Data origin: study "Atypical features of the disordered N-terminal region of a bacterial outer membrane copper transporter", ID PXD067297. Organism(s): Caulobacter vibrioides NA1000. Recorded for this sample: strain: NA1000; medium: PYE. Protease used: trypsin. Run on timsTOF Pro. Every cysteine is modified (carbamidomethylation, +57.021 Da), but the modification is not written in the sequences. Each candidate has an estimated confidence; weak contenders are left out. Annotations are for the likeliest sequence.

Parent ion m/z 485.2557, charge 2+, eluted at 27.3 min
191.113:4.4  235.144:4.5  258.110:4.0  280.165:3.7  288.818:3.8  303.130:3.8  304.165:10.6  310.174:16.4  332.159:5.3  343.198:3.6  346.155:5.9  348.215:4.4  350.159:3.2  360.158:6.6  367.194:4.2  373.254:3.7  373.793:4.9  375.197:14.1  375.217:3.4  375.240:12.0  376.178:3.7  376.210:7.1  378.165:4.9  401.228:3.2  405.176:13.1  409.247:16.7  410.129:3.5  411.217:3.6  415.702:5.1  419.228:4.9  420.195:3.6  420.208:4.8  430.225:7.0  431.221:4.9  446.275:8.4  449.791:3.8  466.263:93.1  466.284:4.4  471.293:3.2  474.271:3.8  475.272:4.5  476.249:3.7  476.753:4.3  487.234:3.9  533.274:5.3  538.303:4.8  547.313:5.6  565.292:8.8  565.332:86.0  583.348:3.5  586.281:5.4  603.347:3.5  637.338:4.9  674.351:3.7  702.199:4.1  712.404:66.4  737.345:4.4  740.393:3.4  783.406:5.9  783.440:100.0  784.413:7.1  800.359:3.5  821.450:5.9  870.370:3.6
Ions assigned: y2 +YK = 310.174 | y3 +V = 409.247 | y4 +G = 466.263 | y5 +V = 565.332 | y6 +F = 712.404 | y7 +A = 783.440 | b3 +GEA = 258.110 | b4 +F = 405.176 | precursor-H2O²⁺ = 476.249 | internal-FVG = 304.165 | internal-VGVY = 419.228 | precursor-H2O²⁺ M+1 = 476.753
Proposed sequence: GEAFVGVYK (firm)
Chemical formula: C46H68N10O13
Theoretical neutral mass: 968.4967 Da
Precursor mass error: +0.1 ppm
Matched intensity: 62%
Backbone bonds with an ion: 6 of 8
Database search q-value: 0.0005
Protein match: Lipid A 3-O-deacylase PagL (CCNA_03202, A0A0H3CBQ1)
Position in protein: 29-37
Organism: Caulobacter vibrioides